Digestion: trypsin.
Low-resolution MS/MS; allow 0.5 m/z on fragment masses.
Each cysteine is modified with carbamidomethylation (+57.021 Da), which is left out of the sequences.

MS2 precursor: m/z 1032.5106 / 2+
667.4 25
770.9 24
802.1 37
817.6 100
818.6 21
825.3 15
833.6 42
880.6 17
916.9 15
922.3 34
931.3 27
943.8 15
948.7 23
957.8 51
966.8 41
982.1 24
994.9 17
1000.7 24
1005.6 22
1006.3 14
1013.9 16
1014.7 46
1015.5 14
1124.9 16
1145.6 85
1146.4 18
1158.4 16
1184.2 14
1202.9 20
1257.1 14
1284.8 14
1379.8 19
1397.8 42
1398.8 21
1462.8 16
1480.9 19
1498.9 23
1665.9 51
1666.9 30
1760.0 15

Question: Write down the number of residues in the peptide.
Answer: Number of residues: 19.

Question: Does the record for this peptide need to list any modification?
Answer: Yes: oxidation on M8.

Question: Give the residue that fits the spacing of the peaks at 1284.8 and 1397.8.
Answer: That is a gap of 113.0, so it matches leucine or isoleucine (L/I) (residue mass 113.1).

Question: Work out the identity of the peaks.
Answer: 667.4 -> y7, 833.6 -> y15^2, 880.6 -> b16^2, 943.8 -> y9, 966.8 -> b18^2, 1284.8 -> b11, 1379.8 -> b12-H2O, 1397.8 -> b12, 1398.8 -> b12 13C, 1480.9 -> b13-H2O, 1498.9 -> b13, 1665.9 -> y15, 1666.9 -> y15 13C, 1760.0 -> b16

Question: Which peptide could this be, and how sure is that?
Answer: ELGVPIIM[Oxidation]HDYLTGGFTAN (prob. 0.98)

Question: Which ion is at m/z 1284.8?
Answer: m/z 1284.8 is b11: the first 11 residues (ELGVPIIMHDY), charge 1+.

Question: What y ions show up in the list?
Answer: y7, y9 and y15.